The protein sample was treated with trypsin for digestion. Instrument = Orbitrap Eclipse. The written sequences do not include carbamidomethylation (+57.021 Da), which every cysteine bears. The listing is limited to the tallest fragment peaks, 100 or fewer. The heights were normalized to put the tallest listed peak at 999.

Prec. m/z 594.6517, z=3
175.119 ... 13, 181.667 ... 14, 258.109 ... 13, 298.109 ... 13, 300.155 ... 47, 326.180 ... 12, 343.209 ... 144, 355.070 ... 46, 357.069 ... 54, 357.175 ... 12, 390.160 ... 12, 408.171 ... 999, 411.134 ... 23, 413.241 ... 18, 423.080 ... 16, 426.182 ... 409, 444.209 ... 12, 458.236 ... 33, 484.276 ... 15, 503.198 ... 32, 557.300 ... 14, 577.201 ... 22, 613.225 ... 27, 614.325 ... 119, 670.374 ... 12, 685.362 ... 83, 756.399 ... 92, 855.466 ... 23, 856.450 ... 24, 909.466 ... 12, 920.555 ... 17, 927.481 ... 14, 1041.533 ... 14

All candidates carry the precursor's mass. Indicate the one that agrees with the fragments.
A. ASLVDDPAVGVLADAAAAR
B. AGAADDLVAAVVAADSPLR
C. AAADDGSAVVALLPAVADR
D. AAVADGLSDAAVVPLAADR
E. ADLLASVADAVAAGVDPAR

Candidate E. Counting the matched b and y ions gives 1 for A, 2 for B, 2 for C, 3 for D and 14 for E.

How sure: very high, 99%
Annotation:
  343.21 y3
  614.33 y6
  756.40 y8
  685.36 y7
  300.16 b3
  458.24 y4
  855.47 y9
  413.24 b4
  484.28 b5
  557.30 y5
  927.48 b10
  1041.53 y11
  175.12 y1
  258.11 internal-ADA
  326.18 y3-NH3
  909.47 b10-H2O
  670.37 b7
  357.18 internal-VADA